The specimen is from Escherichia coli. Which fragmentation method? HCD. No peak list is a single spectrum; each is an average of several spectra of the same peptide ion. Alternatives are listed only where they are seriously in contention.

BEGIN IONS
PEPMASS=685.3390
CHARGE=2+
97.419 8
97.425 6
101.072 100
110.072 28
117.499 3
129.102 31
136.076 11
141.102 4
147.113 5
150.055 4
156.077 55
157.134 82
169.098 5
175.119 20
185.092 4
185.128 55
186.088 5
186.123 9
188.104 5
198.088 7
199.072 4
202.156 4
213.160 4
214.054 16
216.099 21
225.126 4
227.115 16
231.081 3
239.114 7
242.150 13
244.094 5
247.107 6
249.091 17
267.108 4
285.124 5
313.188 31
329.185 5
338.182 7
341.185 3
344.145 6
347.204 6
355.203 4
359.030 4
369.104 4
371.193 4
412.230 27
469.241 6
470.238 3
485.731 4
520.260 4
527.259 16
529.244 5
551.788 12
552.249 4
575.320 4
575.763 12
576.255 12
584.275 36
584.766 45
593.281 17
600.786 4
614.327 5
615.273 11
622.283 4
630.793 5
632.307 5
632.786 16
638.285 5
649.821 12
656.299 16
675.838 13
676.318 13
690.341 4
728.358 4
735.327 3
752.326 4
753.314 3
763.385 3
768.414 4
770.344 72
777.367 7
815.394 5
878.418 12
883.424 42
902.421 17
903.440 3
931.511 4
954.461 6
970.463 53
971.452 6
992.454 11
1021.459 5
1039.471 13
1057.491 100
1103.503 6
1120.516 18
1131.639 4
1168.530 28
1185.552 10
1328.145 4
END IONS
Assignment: ALQSSINEDK[Carbamidomethyl]AH
Estimated confidence: 0.80
Other contenders: ALQSSINED[Carbamidomethyl]KAH, 0.10
These differ only in where the modification sits.
Fragment annotation (best match): {"156.08": "y1 +H", "227.12": "y2 +A", "412.23": "y3 +K[Carbamidomethyl]", "527.26": "y4 +D", "656.30": "y5 +E", "770.34": "y6 +N", "883.42": "y7 +I", "970.46": "y8 +S", "485.73": "y8++", "1057.49": "y9 +S", "529.24": "y9++", "1185.55": "y10 +Q", "593.28": "y10++", "649.82": "y11++ +L", "185.13": "b2 +AL", "313.19": "b3 +Q", "638.29": "y5-H2O", "752.33": "y6-H2O", "753.31": "y6-NH3", "1039.47": "y9-H2O", "1168.53": "y10-NH3", "584.28": "y10-H2O++", "584.77": "y10-NH3++", "469.24": "b5-H2O", "157.13": "a2", "188.10": "int. QS-CO", "198.09": "int. QS-H2O", "216.10": "int. QS", "242.15": "int. LQ", "244.09": "int. NE", "329.19": "int. LQS", "101.07": "immonium Q", "110.07": "immonium H", "470.24": "b5-H2O M+1", "971.45": "y8 M+1"}